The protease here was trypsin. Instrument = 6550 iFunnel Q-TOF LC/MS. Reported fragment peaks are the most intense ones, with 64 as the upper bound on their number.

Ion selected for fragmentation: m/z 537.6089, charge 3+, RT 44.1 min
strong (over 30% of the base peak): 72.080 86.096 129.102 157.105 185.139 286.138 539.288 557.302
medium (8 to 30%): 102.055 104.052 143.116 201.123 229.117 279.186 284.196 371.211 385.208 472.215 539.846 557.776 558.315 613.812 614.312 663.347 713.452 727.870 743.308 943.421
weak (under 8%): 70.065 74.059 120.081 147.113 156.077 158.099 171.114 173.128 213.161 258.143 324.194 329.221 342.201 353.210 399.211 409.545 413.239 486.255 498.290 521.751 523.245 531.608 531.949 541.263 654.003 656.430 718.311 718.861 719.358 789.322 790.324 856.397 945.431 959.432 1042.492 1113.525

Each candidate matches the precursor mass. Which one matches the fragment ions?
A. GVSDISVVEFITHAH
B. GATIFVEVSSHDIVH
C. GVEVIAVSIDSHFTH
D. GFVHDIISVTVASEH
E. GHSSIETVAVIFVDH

Select C (GVEVIAVSIDSHFTH). Match counts for b and y ions: 2 for A, 1 for B, 14 for C, 1 for D and 1 for E.

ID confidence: very strong
Annotation: 86.096 = immonium L/I; 129.102 = a(2); 72.080 = immonium V; 286.138 = b(3); 614.312 = y(11)++ isotope; 613.812 = y(11)++; 727.870 = y(13)++; 201.123 = internal-SI; 663.347 = y(12)++; 385.208 = b(4); 472.215 = y(8)++; 102.055 = immonium E; 743.308 = y(6); 229.117 = internal-VE; 143.116 = internal-AV-CO; 943.421 = y(8); 284.196 = internal-VIA; 1042.492 = y(9); 521.751 = y(9)++; 74.059 = immonium T; 258.143 = a(3); 498.290 = b(5); 120.081 = immonium F; 171.114 = internal-AV; 213.161 = internal-VI; 156.077 = y(1); 324.194 = internal-EVI-H2O; 531.608 = precursor-H2O+++; 342.201 = internal-EVI; 719.358 = y(13)-H2O++ isotope; 413.239 = internal-EVIA; 718.861 = y(13)-H2O++; 173.128 = internal-SI-CO; 1113.525 = y(10); 856.397 = y(7); 523.245 = y(4)-H2O